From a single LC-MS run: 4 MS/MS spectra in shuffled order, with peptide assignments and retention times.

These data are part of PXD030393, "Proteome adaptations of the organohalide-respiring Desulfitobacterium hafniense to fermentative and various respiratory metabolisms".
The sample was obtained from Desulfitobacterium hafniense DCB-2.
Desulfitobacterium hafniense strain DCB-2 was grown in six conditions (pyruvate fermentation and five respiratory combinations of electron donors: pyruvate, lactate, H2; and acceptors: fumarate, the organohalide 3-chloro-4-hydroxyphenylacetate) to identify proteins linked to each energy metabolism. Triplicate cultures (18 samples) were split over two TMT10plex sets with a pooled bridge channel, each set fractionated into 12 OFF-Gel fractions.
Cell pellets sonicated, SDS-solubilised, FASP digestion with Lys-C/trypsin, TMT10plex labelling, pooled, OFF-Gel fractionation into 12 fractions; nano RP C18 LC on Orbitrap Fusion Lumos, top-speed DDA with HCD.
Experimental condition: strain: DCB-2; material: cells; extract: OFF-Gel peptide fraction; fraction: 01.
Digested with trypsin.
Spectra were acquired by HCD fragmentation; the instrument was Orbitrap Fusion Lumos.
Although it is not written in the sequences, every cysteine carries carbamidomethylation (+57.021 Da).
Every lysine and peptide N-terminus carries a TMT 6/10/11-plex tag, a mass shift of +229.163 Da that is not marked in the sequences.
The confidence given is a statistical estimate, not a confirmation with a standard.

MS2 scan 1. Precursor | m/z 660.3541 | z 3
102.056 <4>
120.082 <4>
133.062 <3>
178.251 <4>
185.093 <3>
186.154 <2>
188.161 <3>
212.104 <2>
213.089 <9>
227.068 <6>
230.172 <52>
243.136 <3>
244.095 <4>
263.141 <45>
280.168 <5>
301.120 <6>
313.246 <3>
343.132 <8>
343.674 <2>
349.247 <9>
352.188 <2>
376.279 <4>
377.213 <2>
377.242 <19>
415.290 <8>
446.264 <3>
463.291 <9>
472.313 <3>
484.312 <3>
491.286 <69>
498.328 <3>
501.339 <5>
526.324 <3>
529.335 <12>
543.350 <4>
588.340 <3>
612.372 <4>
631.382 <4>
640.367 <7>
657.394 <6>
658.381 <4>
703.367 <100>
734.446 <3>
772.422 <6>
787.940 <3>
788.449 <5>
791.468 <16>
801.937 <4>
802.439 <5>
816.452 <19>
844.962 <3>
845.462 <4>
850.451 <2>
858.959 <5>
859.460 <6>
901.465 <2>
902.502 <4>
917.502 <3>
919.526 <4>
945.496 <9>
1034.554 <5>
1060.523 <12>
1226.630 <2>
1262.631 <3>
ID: FNPDLEDQGKNPF, almost certain, 99%
Peak annotations: [(102.056, "imm. E"), (120.082, "imm. F"), (185.093, "PD-CO internal"), (212.104, "NP internal"), (213.089, "PD internal"), (230.172, "intact tag"), (243.136, "LE internal"), (244.095, "DQ internal"), (263.141, "y(2)"), (349.247, "a(1)"), (377.242, "b(1)"), (415.290, "GK internal"), (463.291, "a(2)"), (472.313, "KN internal"), (491.286, "b(2)"), (529.335, "GKN internal"), (543.350, "QGK internal"), (588.340, "b(3)"), (657.394, "QGKN internal"), (658.381, "DQGK internal"), (703.367, "b(4)"), (734.446, "y(4)"), (791.468, "y(5)"), (801.937, "b(10)^2"), (802.439, "b(10)^2+i"), (816.452, "b(5)"), (850.451, "b(11)-NH3^2"), (858.959, "b(11)^2"), (859.460, "b(11)^2+i"), (902.502, "y(6)-NH3"), (917.502, "a(6)"), (919.526, "y(6)"), (945.496, "b(6)"), (1034.554, "y(7)"), (1060.523, "b(7)")]
Retention time: 95.9 min

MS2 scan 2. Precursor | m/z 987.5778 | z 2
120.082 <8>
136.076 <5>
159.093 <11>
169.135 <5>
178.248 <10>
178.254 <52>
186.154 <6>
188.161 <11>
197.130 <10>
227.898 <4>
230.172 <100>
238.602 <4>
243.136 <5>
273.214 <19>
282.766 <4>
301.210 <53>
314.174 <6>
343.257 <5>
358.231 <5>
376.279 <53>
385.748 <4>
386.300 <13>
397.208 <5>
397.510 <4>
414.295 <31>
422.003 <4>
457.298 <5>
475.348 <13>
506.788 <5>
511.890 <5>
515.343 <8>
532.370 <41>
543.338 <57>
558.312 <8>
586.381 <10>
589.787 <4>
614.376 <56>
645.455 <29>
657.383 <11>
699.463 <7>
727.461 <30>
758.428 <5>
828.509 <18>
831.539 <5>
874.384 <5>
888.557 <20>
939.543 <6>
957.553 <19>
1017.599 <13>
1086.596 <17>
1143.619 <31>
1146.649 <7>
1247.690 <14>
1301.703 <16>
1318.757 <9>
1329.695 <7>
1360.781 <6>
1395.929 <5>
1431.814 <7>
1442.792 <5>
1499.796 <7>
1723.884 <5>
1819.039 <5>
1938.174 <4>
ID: AIEALTEEGWLGVK, almost certain, 99%
Peak annotations: [(159.093, "imm. W"), (230.172, "intact tag"), (243.136, "IE internal"), (273.214, "a(1)"), (301.210, "b(1)"), (314.174, "IEA internal"), (376.279, "y(1)"), (386.300, "a(2)"), (414.295, "b(2)"), (475.348, "y(2)"), (515.343, "a(3)"), (532.370, "y(3)"), (543.338, "b(3)"), (586.381, "a(4)"), (614.376, "b(4)"), (645.455, "y(4)"), (699.463, "a(5)"), (727.461, "b(5)"), (828.509, "b(6)"), (831.539, "y(5)"), (888.557, "y(6)"), (939.543, "b(7)-H2O"), (957.553, "b(7)"), (1017.599, "y(7)"), (1086.596, "b(8)"), (1143.619, "b(9)"), (1146.649, "y(8)"), (1247.690, "y(9)"), (1301.703, "a(10)"), (1329.695, "b(10)"), (1360.781, "y(10)"), (1431.814, "y(11)"), (1442.792, "b(11)"), (1499.796, "b(12)")]
Retention time: 114.6 min

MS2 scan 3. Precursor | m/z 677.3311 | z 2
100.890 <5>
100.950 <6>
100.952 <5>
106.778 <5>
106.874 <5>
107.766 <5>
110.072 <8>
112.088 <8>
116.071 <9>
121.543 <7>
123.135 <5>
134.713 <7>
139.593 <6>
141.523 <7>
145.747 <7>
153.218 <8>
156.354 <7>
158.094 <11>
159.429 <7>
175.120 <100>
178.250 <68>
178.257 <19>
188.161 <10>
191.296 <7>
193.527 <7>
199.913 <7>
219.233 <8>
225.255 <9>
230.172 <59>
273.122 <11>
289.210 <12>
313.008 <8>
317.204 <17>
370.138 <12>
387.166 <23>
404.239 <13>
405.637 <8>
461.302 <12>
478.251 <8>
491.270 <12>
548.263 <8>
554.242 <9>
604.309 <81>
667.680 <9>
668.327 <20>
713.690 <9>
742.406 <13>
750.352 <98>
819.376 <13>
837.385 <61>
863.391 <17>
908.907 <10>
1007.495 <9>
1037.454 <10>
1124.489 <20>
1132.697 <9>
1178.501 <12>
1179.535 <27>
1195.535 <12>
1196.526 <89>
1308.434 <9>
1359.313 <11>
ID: SSSSGDSINDR, almost certain, 99%
Peak annotations: [(112.088, "imm. R-NH3"), (158.094, "y(1)-NH3"), (175.120, "y(1)"), (230.172, "intact tag"), (273.122, "y(2)-NH3"), (289.210, "a(1)"), (317.204, "b(1)"), (387.166, "y(3)-NH3"), (404.239, "b(2)"), (491.270, "b(3)"), (604.309, "y(5)"), (668.327, "prec-H2O^2"), (750.352, "b(6)"), (819.376, "b(7)-H2O"), (837.385, "b(7)"), (863.391, "y(8)"), (1037.454, "y(10)"), (1179.535, "b(10)")]
Retention time: 41.4 min

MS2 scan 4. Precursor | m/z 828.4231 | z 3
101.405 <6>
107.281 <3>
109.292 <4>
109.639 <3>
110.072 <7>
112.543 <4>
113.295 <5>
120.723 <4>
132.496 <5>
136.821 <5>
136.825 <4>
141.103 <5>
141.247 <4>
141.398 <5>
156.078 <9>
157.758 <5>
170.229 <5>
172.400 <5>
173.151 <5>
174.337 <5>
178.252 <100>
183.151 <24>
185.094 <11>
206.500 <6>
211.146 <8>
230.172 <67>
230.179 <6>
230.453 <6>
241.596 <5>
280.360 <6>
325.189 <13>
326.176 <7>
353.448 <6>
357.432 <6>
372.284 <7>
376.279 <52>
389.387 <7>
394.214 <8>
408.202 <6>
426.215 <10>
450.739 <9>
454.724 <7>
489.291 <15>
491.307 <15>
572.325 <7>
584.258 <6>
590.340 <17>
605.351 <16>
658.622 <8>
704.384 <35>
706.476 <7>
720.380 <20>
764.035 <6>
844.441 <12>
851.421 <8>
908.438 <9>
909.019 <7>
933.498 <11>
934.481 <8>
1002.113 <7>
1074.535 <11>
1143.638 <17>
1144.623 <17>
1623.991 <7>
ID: TGTTNM[Oxidation]GTETTPINVN[Deamidated]NDK, almost certain, 98%
Peak annotations: [(230.172, "intact tag"), (325.189, "PIN internal"), (376.279, "y(1)"), (489.291, "b(3)"), (491.307, "y(2)"), (572.325, "y(8)^2"), (590.340, "b(4)"), (605.351, "y(3)"), (704.384, "b(5)"), (720.380, "y(4)"), (844.441, "b(7)-CH4SO"), (851.421, "b(6)"), (908.438, "b(7)"), (933.498, "y(6)"), (1074.535, "b(9)-CH4SO"), (1143.638, "y(8)")]
Retention time: 72.0 min